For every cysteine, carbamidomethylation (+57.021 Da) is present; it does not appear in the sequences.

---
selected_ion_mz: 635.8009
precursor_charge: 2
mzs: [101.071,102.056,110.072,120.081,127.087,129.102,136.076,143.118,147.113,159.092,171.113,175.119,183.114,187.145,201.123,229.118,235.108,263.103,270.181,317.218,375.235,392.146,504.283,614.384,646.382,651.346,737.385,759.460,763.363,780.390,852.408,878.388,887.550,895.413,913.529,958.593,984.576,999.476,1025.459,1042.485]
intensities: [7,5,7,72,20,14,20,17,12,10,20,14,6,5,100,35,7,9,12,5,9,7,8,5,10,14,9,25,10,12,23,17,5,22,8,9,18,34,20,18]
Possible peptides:
  DLFDEFEGK(+43.01)K 0.90
Chemical formula: C57H83N13O20; Monoisotopic mass: 1269.5877 Da; Precursor error: -0.4 ppm; Cleavages seen: 7 of 9; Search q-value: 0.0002; Order not fixed by the main ion series: D1-L2, G8-K9
Peak labels:
102.06	imm. E
120.08	imm. F
129.10	y1-H2O
147.11	y1
201.12	a2
229.12	b2
235.11	internal FD-CO
263.10	internal FD
375.24	y3
392.15	internal FDE
504.28	y4
651.35	y5
763.36	y6-NH3
780.39	y6
878.39	y7-NH3
895.41	y7
1025.46	y8-NH3
1042.49	y8

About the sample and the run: The sample was sourced from Pseudomonas aeruginosa BWHPSA046. Sample details: strain: PAO1; material: total cell lysate; extract: streptavidin enrichment of desthiobiotin-clicked proteins. The proteins underwent trypsin digestion. Tandem mass spectra were obtained on Q Exactive Plus. Peaks come from MaxQuant's processed lists, in which most multiply charged fragments are given as 1+.